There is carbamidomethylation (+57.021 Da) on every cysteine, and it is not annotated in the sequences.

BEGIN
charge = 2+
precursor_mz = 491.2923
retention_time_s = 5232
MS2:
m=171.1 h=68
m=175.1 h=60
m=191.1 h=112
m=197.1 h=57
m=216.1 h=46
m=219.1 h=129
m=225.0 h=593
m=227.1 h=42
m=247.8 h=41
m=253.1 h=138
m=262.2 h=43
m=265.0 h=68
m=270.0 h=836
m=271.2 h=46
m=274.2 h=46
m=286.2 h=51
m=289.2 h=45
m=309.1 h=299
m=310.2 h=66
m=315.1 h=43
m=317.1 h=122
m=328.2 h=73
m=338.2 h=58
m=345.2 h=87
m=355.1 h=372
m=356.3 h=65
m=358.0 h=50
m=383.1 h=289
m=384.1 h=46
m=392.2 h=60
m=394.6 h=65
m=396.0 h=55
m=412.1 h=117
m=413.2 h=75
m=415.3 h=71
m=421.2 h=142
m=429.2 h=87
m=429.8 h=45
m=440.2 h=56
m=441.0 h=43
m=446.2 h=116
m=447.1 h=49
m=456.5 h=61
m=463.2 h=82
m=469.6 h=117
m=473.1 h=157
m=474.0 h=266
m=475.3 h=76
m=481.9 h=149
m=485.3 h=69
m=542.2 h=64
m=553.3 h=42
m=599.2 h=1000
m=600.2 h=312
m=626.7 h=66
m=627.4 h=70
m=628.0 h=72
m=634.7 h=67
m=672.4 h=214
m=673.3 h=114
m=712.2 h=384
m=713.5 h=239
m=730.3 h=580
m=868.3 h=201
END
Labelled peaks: 171.1 b2, 253.1 b3-NH3, 270.0 b3, 315.1 y4-NH3, 355.1 a4, 383.1 b4, 384.1 b4 isotope, 412.1 y5-NH3, 429.2 y5, 440.2 b5, 542.2 y6, 553.3 b6, 599.2 y7, 600.2 y7 isotope, 712.2 y8, 868.3 y10
Sequence: IGVLGLN(-17.03)GAGK
Match confidence: weak, 60%

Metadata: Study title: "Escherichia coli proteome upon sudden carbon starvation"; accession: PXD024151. The specimen is from Escherichia coli. Experimental condition: material: cells. The proteins were cleaved with trypsin. These are CID spectra acquired on LTQ Orbitrap Elite. Fragment m/z values are accurate only to about 0.5.